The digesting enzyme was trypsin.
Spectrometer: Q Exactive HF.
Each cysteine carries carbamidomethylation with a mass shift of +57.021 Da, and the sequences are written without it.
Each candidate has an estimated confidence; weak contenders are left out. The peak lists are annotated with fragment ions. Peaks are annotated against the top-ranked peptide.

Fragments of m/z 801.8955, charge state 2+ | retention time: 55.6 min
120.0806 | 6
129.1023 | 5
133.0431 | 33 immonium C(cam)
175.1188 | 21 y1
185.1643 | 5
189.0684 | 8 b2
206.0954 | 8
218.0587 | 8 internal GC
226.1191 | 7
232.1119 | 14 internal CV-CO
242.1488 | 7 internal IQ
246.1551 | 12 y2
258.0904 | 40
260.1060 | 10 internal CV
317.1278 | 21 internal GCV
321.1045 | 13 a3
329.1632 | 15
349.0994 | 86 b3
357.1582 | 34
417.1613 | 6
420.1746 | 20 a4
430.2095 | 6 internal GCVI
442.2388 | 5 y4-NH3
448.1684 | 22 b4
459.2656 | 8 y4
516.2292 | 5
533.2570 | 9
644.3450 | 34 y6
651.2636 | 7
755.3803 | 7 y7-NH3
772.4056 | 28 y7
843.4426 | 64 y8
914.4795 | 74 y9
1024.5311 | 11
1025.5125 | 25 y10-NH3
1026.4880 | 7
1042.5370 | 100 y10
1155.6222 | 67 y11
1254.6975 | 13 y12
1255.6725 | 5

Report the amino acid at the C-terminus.
Arginine, written R.

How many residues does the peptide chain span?
Length: 15 residues.

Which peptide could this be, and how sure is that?
- MGCVIQAAQGQNVAR - 99%

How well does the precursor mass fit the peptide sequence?
Calculated m/z 801.8956 implies an error of -0.1 ppm.

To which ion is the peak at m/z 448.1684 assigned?
It is b4 at m/z 448.1684: the first 4 residues (MGCV), charge 1+.

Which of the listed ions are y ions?
y1, y2, y4, y6, y7, y8, y9, y10, y11 and y12.